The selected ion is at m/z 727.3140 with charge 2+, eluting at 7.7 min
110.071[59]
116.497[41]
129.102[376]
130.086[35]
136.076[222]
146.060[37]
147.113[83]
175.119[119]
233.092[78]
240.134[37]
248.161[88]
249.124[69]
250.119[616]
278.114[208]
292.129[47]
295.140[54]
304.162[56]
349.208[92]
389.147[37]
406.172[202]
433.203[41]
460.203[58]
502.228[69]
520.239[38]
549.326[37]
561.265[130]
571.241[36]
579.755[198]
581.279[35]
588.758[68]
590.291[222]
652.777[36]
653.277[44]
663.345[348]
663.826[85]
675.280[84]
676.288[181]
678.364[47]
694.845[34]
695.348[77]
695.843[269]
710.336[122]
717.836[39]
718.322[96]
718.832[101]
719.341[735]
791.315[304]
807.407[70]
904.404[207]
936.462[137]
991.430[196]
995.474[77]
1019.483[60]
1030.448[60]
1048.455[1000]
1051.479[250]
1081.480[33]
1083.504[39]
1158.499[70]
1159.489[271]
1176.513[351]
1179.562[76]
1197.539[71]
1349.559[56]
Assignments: 136.076 -> imm(Y), 175.119 -> y1, 250.119 -> a2, 278.114 -> b2, 292.129 -> internal-YQ, 304.162 -> y2, 389.147 -> b3-NH3, 406.172 -> b3, 433.203 -> y3, 561.265 -> y4, 579.755 -> y10-H2O++, 588.758 -> y10++, 676.288 -> y5, 791.315 -> y6, 904.404 -> y7, 991.430 -> y8, 1030.448 -> y9-H2O, 1048.455 -> y9, 1158.499 -> y10-H2O, 1159.489 -> y10-NH3, 1176.513 -> y10
Best hit: NYQGSLDDQEER
Est. probability: 99%
Mods: none; Formula: C58H88N18O26; Calculated monoisotopic mass: 1452.6117 Da; Matched intensity: 50%; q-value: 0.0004; Observed mass: 1452.613 Da; Cleavage: one end was not made by the enzyme; Order taken from the database: N1-Y2

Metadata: Sample from Scophthalmus maximus. Experimental condition: material: liver lipid droplets; time: 48 hours post-injection; treatment: PBS injection (control). Enzymatic digestion was performed using trypsin. Run on Q Exactive HF, fragmented with HCD.